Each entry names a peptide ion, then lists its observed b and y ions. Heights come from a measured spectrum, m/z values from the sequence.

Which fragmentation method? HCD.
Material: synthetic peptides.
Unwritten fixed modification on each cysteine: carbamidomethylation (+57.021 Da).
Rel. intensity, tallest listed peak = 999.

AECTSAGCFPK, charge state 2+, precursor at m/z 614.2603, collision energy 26
147.113 40 y1
201.087 460 b2
244.166 330 y2
361.118 340 b3
391.234 110 y3
462.165 50 b4
514.220 989 y9++
549.197 40 b5
551.265 70 y4
578.742 50 y10++
608.286 519 y5
620.234 20 b6
679.323 490 y6
766.355 999 y7
867.403 909 y8
984.355 30 b9
1027.434 769 y9

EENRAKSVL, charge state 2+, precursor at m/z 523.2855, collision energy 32
132.102 200 y1
231.170 310 y2
259.092 90 b2
318.202 30 y3
364.688 70 b6++
394.243 160 y7++
408.204 719 b7++
446.297 60 y4
457.738 659 b8++
458.764 100 y8++
517.334 30 y5
529.237 170 b4
600.274 200 b5
673.436 30 y6
728.369 999 b6
787.478 150 y7
815.401 410 b7
914.469 130 b8
916.521 50 y8

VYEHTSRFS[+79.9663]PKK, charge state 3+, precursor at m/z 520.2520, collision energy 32
147.113 999 y1
263.139 729 b2
265.124 130 b4++
372.261 350 y3
584.287 420 y9++
648.808 529 y10++
686.327 140 y5
730.340 759 y11++

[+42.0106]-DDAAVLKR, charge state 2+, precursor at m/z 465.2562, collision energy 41
175.119 779 y1
258.187 110 y4++
273.072 160 b2
293.705 180 y5++
303.214 250 y2
329.224 120 y6++
344.109 250 b3
386.737 40 y7++
415.146 50 b4
416.298 719 y3
515.366 579 y4
586.404 999 y5
657.441 250 y6
772.468 140 y7

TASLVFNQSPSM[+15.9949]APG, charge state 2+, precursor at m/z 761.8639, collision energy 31
173.092 999 y2
244.129 110 y3
260.124 50 b3
373.208 70 b4
472.277 70 b5
575.249 130 y6
619.345 20 b6
662.281 70 y7
790.340 20 y8
861.446 30 b8
904.383 10 y9
948.479 50 b9
1051.451 10 y10
1132.563 10 b11
1279.599 10 b12
1350.636 10 y13

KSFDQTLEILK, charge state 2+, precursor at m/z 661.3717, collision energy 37
147.113 999 y1
216.134 143 b2
260.197 755 y2
354.172 41 b6++
363.203 61 b3
373.281 265 y3
475.235 41 b8++
478.230 204 b4
502.324 224 y4
606.288 143 b5
615.408 143 y5
707.336 245 b6
716.455 163 y6
820.420 285 b7
844.514 122 y7
949.463 775 b8
959.541 204 y8
1062.547 306 b9
1106.609 224 y9
1175.631 41 b10
1193.641 306 y10